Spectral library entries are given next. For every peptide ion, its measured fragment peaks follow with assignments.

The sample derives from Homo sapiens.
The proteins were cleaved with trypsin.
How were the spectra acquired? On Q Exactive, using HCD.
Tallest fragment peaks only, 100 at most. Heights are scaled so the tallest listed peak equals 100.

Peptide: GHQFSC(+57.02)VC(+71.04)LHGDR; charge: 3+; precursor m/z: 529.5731
150.067 10
151.872 3
166.062 7
167.094 38 a(2)
175.120 34 y(1)
177.076 4 b(2)-18
178.062 41
195.066 7
195.089 100 b(2)
195.111 6
197.131 5
197.896 3
230.131 8
231.115 6
242.617 18 y(4)^2
248.071 6 internal SC(+57.02)
248.141 9 internal QF-28
259.110 4
266.125 7 internal HQ
276.135 6 internal QF
288.111 4
288.207 8
289.509 3
290.148 6 y(2)
299.162 4 y(5)^2
303.208 4
305.139 5 b(3)-18
306.122 4 b(3)-17
323.148 24 b(3)
347.170 35 y(3)
363.170 4 internal QFS
386.184 10 y(6)^2
429.743 4
435.720 4 y(7)^2
458.872 4
478.269 11
484.229 58 y(4)
510.567 6 y(12)^3
511.230 5
515.735 10 y(8)^2
517.894 17
523.903 8 prec-17^3
559.253 11 y(9)^2
597.315 30 y(5)
622.834 4
632.784 14 y(10)^2
633.289 15 y(10)^2+i
644.663 3
679.802 5
687.807 21 y(11)-18^2
688.307 27 y(11)-17^2
697.323 5
717.283 9 b(6)
757.352 4
771.359 48 y(6)
776.375 7
816.357 9 b(7)
858.471 6
870.432 16 y(7)
885.387 7
997.870 3
1030.470 11 y(8)
1031.459 6
1090.415 4
1117.496 24 y(9)
Estimated confidence: 90%